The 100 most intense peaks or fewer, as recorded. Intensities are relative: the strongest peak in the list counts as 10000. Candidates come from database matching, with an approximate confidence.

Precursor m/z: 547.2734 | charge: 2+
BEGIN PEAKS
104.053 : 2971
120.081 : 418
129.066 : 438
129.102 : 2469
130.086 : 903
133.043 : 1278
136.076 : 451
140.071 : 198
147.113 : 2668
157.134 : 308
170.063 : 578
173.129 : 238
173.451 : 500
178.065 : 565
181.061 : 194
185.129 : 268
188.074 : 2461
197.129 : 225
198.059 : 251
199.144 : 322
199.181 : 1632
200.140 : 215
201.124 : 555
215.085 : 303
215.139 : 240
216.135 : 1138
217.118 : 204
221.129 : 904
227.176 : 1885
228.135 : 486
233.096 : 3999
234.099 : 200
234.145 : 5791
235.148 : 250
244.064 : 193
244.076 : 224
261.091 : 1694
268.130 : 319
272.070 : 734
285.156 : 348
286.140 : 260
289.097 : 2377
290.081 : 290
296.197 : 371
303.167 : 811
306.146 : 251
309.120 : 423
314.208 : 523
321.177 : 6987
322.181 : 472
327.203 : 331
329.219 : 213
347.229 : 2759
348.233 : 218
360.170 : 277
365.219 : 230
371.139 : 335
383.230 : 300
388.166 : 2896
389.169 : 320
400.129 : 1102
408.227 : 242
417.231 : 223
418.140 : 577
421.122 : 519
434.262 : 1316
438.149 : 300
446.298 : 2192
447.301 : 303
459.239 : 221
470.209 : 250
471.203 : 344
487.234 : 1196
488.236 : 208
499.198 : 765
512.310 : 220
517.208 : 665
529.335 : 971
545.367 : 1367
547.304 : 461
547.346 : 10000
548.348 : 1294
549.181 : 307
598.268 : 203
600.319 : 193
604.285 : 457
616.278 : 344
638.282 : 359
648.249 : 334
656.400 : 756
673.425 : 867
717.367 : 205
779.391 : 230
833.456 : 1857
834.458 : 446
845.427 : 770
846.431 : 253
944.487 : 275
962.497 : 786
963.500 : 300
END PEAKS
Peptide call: MEC(+57.02)QVVLSK, 99%
Mods: carbamidomethylation on C3 | Chemical formula: C45H80N12O15S2 | Precursor error: +1.4 ppm | Share of listed intensity explained: 54% | Bonds covered: 8 of 8 | Protein: Oxidoreductase, NAD-binding domain protein (wlbA, D5RFG6) | Protein's organism: Fusobacterium nucleatum | Neutral mass: 1092.532 Da
Identified fragments: 104.053 immonium M, 129.102 y1-H2O, 130.086 y1-NH3, 133.043 immonium C(cam), 147.113 y1, 173.129 LS-CO internal, 199.144 VV internal, 200.140 QV-CO internal, 201.124 LS internal, 215.139 y4-NH3++, 216.135 y2-H2O, 217.118 y2-NH3, 228.135 QV internal, 233.096 a2, 234.099 a2 13C, 234.145 y2, 235.148 y2 13C, 261.091 b2, 272.070 EC(+57.02)-H2O internal, 289.097 C(+57.02)Q internal, 290.081 EC(+57.02) internal, 327.203 QVV internal, 329.219 y3-H2O, 347.229 y3, 348.233 y3 13C, 388.166 C(+57.02)QV internal, 389.169 C(+57.02)QV internal 13C, 400.129 EC(+57.02)Q-H2O internal, 408.227 y7-H2O++, 417.231 y7++, 418.140 EC(+57.02)Q internal, 421.122 b3, 446.298 y4, 447.301 y4 13C, 487.234 C(+57.02)QVV internal, 488.236 C(+57.02)QVV internal 13C, 517.208 EC(+57.02)QV internal, 545.367 y5, 549.181 b4, 648.249 b5, 656.400 y6-NH3, 673.425 y6, 833.456 y7, 834.458 y7 13C, 944.487 y8-H2O, 962.497 y8, 963.500 y8 13C

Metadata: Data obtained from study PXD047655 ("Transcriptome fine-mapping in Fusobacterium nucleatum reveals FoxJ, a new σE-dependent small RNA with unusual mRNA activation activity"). Species sampled: Fusobacterium nucleatum subsp. nucleatum ATCC 23726. Sample details: strain: ATCC 23726; material: cells; genome: NZ_CP028109.1. Digest: trypsin. Instrument = Orbitrap Fusion; fragmentation = HCD.